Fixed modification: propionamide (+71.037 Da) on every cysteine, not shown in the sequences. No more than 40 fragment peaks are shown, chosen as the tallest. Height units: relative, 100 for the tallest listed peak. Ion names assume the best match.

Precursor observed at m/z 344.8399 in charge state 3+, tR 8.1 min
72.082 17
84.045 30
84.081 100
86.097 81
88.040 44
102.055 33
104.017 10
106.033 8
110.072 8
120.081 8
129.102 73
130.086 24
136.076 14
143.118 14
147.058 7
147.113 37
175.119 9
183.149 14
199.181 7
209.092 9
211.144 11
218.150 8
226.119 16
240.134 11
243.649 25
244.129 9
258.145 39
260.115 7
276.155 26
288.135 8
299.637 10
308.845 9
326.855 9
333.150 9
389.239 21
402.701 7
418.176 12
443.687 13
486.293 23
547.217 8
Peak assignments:
imm E-18 84.05
imm K-17 84.08
imm L/I 86.10
a1 88.04
imm E 102.06
y1-18 129.10
y1-17 130.09
y1 147.11
int PL-28 183.15
int PL 211.14
b2-18 226.12
y4^2+ 243.65
b2 244.13
y2-18 258.15
y2 276.16
y3 389.24
b3 418.18
y4 486.29
b4 547.22
Leading candidate: DKCEPLEK, probability 0.99
Modifications: only the fixed ones; Formula: C43H73N11O16S; Monoisotopic mass: 1031.4957 Da; Bond coverage: 6 of 7; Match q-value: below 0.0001; Residues whose order the peaks leave open: D1-K2

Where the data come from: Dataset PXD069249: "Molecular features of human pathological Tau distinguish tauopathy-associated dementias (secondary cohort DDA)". Species of origin: Homo sapiens. Pathological Tau was isolated from post-mortem brain tissue of people with different tauopathies to find disease-specific molecular features. This subset compares progressive supranuclear palsy, corticobasal degeneration and Pick's disease in one brain region (Brodmann area 39). Experimental condition: material: brain tissue, Brodmann area 39; extract: sarkosyl-insoluble fraction; clinical group: Pick's disease. The proteins underwent trypsin digestion. The measurements used Q Exactive HF as the mass spectrometer and HCD for fragmentation.